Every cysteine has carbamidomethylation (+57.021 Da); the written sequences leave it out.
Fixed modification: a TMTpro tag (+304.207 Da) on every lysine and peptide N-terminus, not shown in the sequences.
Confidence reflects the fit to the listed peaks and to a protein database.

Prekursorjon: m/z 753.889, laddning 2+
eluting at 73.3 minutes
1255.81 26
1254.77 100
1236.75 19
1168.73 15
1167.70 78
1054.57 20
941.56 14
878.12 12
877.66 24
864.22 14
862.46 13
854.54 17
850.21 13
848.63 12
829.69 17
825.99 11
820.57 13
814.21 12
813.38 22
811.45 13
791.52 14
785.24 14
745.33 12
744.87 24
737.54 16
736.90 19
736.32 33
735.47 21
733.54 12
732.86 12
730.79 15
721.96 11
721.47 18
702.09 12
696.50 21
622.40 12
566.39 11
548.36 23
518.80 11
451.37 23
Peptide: FNCGASLISPH (95%)
Mods: only the fixed ones
Formula: C60[13C]7H104N16[15N]2O19S
Cleavages seen: 4 of 10
Protein: Peptidase S1 domain-containing protein (EGK_10941, A0A8J8YBV7)
Species: Macaca mulatta
Neutral mass: 1505.763 Da
Termini: one end was not made by the enzyme
What each peak is:
548.36,b2-18 or y5-18
566.39,b2 or y5
744.87,p-18^2
854.54,b5
941.56,y9 or b6
1054.57,b7
1167.70,b8
1168.73,b8 13C
1236.75,b9-18
1254.77,b9
1255.81,b9 13C

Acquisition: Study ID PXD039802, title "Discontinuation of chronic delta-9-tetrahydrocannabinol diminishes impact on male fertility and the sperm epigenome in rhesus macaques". Derived from Macaca mulatta. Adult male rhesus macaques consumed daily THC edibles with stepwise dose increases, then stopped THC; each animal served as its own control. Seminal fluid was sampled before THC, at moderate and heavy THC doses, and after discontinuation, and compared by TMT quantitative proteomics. The enzyme used for digestion was trypsin. The experiment used Orbitrap Fusion as its mass spectrometer. Fragment tolerance: 0.5 m/z.